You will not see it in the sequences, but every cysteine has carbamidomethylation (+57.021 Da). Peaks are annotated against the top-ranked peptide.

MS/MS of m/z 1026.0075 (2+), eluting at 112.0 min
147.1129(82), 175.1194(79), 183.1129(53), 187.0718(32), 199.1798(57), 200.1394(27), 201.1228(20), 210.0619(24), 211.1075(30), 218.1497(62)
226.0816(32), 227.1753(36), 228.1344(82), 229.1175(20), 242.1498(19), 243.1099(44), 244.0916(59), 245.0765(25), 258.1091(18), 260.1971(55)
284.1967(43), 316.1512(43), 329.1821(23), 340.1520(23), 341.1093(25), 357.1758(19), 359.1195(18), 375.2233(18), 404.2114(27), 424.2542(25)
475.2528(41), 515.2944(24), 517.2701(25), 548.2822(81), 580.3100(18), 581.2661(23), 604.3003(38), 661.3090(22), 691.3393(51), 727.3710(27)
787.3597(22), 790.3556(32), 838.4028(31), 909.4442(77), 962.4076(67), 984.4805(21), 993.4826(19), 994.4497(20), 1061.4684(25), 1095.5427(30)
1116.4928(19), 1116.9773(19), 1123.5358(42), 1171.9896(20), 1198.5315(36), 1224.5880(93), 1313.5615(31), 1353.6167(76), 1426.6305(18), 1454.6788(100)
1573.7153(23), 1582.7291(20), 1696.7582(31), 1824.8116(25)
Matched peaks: y1 +R (175.1194); y5 (517.2701); y6 +S (604.3003); y7 +S (691.3393); y8 +F (838.4028); y9 +A (909.4442); y11 +VD (1123.5358); y12 +T (1224.5880); y13 +E (1353.6167); y14 +T (1454.6788); y15 +Q (1582.7291); y16 +N (1696.7582); y18 +GA (1824.8116); b2 +LI (227.1753); b3 +G (284.1967); b6-NH3 (580.3100); a2 (199.1798); internal GVA (228.1344); internal IGA (242.1498); internal GAN (243.1099); internal TVD (316.1512)
Proposed peptides:
  LIGANQTETVDAFSSGVADR (confidence 99%)
Modified residues: none
Calculated monoisotopic mass: 2049.9967 Da
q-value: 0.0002
Protein match: glutamine synthetase (gln-1, Q95YD1)
Position in protein: 309-328

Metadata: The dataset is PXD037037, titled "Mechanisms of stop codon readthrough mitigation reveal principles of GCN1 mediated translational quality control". Species in the dataset: Caenorhabditis elegans and Homo sapiens. The digest was prepared with trypsin. Note that the data were acquired on Q Exactive HF with HCD fragmentation.